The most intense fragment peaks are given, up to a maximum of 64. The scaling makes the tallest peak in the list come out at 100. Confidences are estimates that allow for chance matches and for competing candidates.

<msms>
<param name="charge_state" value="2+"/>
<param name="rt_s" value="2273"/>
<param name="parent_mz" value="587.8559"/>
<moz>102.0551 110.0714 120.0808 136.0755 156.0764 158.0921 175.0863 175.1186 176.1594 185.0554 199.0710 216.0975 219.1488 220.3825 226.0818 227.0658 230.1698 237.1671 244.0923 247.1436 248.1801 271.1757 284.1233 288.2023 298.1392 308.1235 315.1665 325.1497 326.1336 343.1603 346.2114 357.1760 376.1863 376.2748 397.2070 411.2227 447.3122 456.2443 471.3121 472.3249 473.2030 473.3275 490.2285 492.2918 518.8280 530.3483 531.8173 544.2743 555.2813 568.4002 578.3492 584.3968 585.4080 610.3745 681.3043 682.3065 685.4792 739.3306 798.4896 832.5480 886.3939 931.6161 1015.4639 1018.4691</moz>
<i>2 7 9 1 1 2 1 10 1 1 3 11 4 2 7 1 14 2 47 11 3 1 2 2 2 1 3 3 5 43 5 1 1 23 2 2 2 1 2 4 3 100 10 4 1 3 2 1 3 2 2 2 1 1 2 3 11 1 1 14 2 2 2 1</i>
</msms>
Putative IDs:
* NEVFVLPK[TMT6plex] 0.98
Modified residues: a TMT 6/10/11-plex tag on K8
Backbone bonds with an ion: 5 of 7
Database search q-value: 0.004
Species: Oceanidesulfovibrio marinus
Order taken from the database: N1-E2, V5-L6
Fragment assignments:
  376.2748 y1
  473.3275 y2
  685.4792 y4
  832.5480 y5
  931.6161 y6
  244.0923 b2
  343.1603 b3
  490.2285 b4
  568.4002 y3-H2O
  226.0818 b2-H2O
  227.0658 b2-NH3
  325.1497 b3-H2O
  326.1336 b3-NH3
  473.2030 b4-NH3
  216.0975 a2
  315.1665 a3
  219.1488 VF-CO internal
  247.1436 VF internal
  346.2114 VFV internal
  376.1863 EVF internal
  102.0551 imm(E)
  120.0808 imm(F)
  230.1698 whole tag

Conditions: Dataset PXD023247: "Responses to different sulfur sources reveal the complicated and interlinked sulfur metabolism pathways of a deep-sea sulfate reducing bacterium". The sample comes from Oceanidesulfovibrio marinus. Sample conditions: run type: fraction series; strain: CS1; material: cells. Proteins were cut into peptides with trypsin. Instrument and fragmentation method: Q Exactive Plus, HCD.